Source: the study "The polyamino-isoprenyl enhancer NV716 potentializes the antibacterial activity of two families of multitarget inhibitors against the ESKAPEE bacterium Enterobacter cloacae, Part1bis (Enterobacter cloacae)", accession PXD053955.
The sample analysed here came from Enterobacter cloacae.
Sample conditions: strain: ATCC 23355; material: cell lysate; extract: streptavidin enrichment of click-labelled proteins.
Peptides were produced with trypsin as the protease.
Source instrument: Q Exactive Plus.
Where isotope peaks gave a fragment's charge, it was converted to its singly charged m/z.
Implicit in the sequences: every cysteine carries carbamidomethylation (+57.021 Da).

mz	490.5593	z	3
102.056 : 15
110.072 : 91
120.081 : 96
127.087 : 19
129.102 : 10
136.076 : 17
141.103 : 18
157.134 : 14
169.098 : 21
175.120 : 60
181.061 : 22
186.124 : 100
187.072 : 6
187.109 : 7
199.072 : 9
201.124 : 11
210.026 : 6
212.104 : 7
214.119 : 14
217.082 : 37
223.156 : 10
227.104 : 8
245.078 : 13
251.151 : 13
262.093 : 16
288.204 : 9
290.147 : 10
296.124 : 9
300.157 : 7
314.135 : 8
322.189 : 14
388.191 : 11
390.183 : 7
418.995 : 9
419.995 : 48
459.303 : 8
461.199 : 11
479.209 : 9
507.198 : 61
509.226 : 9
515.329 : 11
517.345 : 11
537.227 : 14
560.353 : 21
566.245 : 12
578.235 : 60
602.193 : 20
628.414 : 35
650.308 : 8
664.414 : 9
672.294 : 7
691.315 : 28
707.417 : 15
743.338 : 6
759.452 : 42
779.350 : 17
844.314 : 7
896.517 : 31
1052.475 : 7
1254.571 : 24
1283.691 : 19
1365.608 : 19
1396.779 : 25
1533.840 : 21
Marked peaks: 175.120 is y1 +R | 290.147 is y2 +D | 507.198 is y4 +GC | 578.235 is y5 +A | 691.315 is y6 +L | 844.314 is y7 +E(+23.96) | 479.209 is y8++ +I | 214.119 is b2 +NV | 779.350 is b7 | 217.082 is y3-NH3++ | 1052.475 is y9-H2O | 186.124 is a2 | 300.157 is internal GEI | 102.056 is E immonium
Rank 1: NVGEIIELAGCDR, carrying an aluminium ion in place of three protons (+23.958 Da) at an undetermined site
Confidence: fairly high
Observed mass: 1468.656 Da